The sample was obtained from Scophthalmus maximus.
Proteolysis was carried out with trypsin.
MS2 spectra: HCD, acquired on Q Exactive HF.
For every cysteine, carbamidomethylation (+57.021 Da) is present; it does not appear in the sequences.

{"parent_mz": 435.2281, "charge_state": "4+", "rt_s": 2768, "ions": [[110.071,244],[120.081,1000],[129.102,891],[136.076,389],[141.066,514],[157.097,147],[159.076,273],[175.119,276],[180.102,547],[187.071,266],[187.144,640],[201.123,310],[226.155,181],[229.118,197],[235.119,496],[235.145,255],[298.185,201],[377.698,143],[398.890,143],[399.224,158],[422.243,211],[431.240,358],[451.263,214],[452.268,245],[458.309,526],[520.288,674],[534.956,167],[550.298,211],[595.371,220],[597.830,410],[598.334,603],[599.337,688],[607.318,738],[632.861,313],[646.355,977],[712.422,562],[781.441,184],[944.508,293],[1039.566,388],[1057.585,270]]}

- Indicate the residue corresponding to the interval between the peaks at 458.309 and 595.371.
  For a gap of 137.062, the match is histidine (H), with residue mass 137.059.

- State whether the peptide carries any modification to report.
  Yes. Reportable: oxidation on M4.

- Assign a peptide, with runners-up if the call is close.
  ADLM[Oxidation]PHLYWHGLLR - very high

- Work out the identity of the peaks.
  646.355  y10^2+
598.334  y9^2+ isotope
458.309  y4
597.830  y9^2+
136.076  Y immonium
431.240  y10^3+
944.508  y7
175.119  y1
159.076  a2
1057.585  y8
187.071  b2
110.071  H immonium
595.371  y5
298.185  y5^2+
781.441  y6
399.224  y9^3+ isotope
398.890  y9^3+

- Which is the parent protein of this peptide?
  Sulfide:quinone oxidoreductase, mitochondrial (F2P81_006870, A0A6A4TFL4), residues 329 to 342; number of other genes with the same peptide: 2.

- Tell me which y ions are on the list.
  y1, y4, y5, y6, y7, y8, y9 and y10.

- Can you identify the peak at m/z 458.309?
  Assignment for m/z 458.309: y4, i.e. the last 4 residues (GLLR), charge 1+.

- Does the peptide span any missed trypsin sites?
  No missed sites.